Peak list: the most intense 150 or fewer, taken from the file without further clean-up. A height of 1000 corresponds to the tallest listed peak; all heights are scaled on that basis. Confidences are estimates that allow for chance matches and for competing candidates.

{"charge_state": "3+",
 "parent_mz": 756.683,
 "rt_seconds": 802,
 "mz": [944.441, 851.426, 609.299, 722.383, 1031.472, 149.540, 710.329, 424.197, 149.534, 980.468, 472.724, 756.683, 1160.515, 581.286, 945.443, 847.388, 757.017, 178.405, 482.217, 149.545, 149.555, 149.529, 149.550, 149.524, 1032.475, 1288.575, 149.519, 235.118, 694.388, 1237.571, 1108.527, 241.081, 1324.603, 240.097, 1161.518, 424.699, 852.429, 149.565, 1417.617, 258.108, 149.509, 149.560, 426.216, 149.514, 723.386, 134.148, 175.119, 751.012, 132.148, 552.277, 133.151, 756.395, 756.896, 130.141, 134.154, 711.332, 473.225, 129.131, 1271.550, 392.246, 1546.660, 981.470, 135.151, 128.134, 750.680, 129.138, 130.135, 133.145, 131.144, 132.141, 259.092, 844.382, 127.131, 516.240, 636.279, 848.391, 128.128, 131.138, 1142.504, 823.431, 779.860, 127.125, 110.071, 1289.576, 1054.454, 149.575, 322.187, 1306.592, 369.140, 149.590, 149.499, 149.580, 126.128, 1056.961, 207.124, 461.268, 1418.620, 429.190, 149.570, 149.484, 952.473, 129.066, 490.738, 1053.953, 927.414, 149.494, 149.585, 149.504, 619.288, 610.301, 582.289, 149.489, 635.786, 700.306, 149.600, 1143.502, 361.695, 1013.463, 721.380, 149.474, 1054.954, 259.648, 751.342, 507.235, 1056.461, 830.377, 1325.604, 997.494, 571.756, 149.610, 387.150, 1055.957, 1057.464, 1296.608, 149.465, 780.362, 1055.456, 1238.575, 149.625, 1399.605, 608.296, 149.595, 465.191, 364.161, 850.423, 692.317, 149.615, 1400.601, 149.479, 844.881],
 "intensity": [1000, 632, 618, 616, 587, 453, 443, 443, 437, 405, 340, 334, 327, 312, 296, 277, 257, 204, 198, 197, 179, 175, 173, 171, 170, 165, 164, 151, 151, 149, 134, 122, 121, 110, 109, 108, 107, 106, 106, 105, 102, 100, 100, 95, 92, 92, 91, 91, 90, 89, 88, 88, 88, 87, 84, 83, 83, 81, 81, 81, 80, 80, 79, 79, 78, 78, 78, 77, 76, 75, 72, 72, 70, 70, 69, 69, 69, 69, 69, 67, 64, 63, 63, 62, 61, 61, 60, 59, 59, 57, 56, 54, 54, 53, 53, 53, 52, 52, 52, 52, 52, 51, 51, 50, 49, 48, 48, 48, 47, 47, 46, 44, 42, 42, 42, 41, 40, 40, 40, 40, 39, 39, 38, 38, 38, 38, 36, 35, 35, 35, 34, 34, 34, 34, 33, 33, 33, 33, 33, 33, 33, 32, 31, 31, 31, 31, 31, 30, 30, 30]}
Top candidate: (tmtpro)-SC(cam)GLEEQESPHEVC(cam)FR
Est. probability: 99%
Molecular formula: C88[13C]7H147N25[15N]2O33S2 | Theoretical neutral mass: 2267.0272 Da | Bonds covered: 15 of 15
Peak assignments:
  944.441 y_7
  851.426 b_5
  609.299 b_3
  722.383 b_4
  1031.472 y_8
  710.329 y_5
  424.197 y_6++
  980.468 b_6
  472.724 y_7++
  756.683 parent+++
  1160.515 y_9
  581.286 y_4
  945.443 y_7 M+1
  847.388 y_6
  757.017 parent+++ M+1
  482.217 y_3
  1032.475 y_8 M+1
  1288.575 y_10
  235.118 internal PH
  694.388 a_4
  1237.571 b_8
  1108.527 b_7
  241.081 internal EE-H2O
  1324.603 b_9
  240.097 internal EQ-H2O
  1161.518 y_9 M+1
  424.699 y_6++ M+1
  852.429 b_5 M+1
  1417.617 y_11
  258.108 internal EQ
  723.386 b_4 M+1
  134.148 reporter
  175.119 y_1
  751.012 parent-H2O+++ M+1
  132.148 reporter
  552.277 b_2
  133.151 reporter
  130.141 reporter
  134.154 reporter
  711.332 y_5 M+1
  473.225 y_7++ M+1
  129.131 reporter
  1271.550 y_10-NH3
  392.246 b_1
  1546.660 y_12
  981.470 b_6 M+1
  135.151 reporter
  128.134 reporter
  750.680 parent-H2O+++
  129.138 reporter
  130.135 reporter
  133.145 reporter
  131.144 reporter
  132.141 reporter
  259.092 internal EE
  844.382 b_12++
  127.131 reporter
  516.240 y_8++
  636.279 y_10-NH3++
  848.391 y_6 M+1
  128.128 reporter
  131.138 reporter
  1142.504 y_9-H2O
  823.431 a_5
  779.860 b_11++
  127.125 reporter
  110.071 imm H
  1289.576 y_10 M+1
  322.187 y_2
  1306.592 b_9-H2O
  369.140 internal EEQ-H2O
  126.128 reporter
  207.124 internal PH-CO
  1418.620 y_11 M+1
  952.473 a_6
  927.414 y_7-NH3
  610.301 b_3 M+1
  582.289 y_4 M+1
  635.786 y_10-H2O++
  700.306 y_11-H2O++
  1143.502 y_9-H2O M+1
  1013.463 y_8-H2O
  751.342 parent-H2O+++ M+2
  507.235 y_8-H2O++
  830.377 y_13++
  1325.604 b_9 M+1
  571.756 y_9-H2O++
  387.150 internal EEQ
  1296.608 a_9
  780.362 b_11++ M+1
  1238.575 b_8 M+1
  1399.605 y_11-H2O
  465.191 y_3-NH3
  364.161 internal PHE
  692.317 y_5-H2O
  1400.601 y_11-H2O M+1
  844.881 b_12++ M+1

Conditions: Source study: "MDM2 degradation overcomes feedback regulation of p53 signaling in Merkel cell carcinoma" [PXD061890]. The analysed material came from Homo sapiens. Proteolysis was carried out with trypsin. Which instrument and fragmentation? Orbitrap Fusion Lumos and HCD.